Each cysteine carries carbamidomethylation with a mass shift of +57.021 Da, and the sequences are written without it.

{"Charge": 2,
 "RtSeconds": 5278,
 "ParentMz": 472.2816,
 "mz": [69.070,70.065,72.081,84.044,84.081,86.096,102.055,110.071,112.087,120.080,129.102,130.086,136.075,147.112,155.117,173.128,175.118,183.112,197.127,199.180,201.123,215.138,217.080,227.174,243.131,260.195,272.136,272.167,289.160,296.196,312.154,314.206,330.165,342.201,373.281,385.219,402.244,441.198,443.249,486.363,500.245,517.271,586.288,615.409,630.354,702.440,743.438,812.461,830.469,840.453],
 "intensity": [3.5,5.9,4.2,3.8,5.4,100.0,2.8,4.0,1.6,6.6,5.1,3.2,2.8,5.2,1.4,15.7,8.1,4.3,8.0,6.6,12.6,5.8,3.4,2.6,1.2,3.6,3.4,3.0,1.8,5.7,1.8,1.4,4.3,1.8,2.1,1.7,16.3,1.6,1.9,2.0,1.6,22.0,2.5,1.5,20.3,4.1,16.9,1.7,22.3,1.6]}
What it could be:
* ISLIDLNR (prob. 0.99)
Theoretical neutral mass: 942.5498 Da; Observed mass: 942.549 Da; Residues whose order the peaks leave open: none
Matched peaks: 175.118 -> y1; 289.160 -> y2; 402.244 -> y3; 517.271 -> y4; 630.354 -> y5; 743.438 -> y6; 830.469 -> y7; 201.123 -> b2; 314.206 -> b3; 272.136 -> y2-NH3; 385.219 -> y3-NH3; 500.245 -> y4-NH3; 812.461 -> y7-H2O; 183.112 -> b2-H2O; 296.196 -> b3-H2O; 173.128 -> a2; 199.180 -> internal LI-CO; 227.174 -> internal LI; 342.201 -> internal LID; 86.096 -> L/I immonium; 112.087 -> R-NH3 immonium

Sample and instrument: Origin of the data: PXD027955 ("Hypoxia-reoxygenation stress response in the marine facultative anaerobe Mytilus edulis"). Taxonomy: Mytilus edulis. Sample conditions: material: digestive gland mitochondria; extract: phosphoprotein enrichment; treatment: hypoxia-reoxygenation (10 min anoxia, 15 min reoxygenation). Proteins were cut into peptides with trypsin. Measurements were performed with Q Exactive as the instrument.